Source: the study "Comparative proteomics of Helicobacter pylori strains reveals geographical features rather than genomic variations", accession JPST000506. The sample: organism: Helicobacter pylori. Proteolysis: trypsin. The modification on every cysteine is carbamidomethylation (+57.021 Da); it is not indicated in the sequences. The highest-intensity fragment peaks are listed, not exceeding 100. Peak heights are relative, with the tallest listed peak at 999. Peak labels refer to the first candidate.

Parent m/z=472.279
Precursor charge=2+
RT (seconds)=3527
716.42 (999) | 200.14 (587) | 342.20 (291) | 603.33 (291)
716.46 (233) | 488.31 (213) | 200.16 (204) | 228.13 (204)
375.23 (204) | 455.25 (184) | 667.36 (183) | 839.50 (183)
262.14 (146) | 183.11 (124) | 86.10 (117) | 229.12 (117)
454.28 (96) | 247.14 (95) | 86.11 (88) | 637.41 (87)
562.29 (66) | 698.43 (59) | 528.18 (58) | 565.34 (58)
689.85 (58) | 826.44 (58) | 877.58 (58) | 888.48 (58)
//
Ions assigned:
262.14 y2 +DK
488.31 y4 +LI
603.33 y5 +D
716.42 y6 +L
228.13 b2 +NI
200.14 a2
229.12 int LD
342.20 int ILD
86.10 L/I immonium
Likeliest peptide: NILDLIDK, confident, 99%
Molecular formula: C42H74N10O14
Theoretical neutral mass: 942.5386 Da
Intensity explained: 58%
Cleavages seen: 4 of 7
From protein: Phosphoglycerate kinase (pgk, P56154)
Residues: 215-222
Organism: Helicobacter pylori
Measured neutral mass: 942.543 Da
Order not shown by the fragments: N1-I2, D7-K8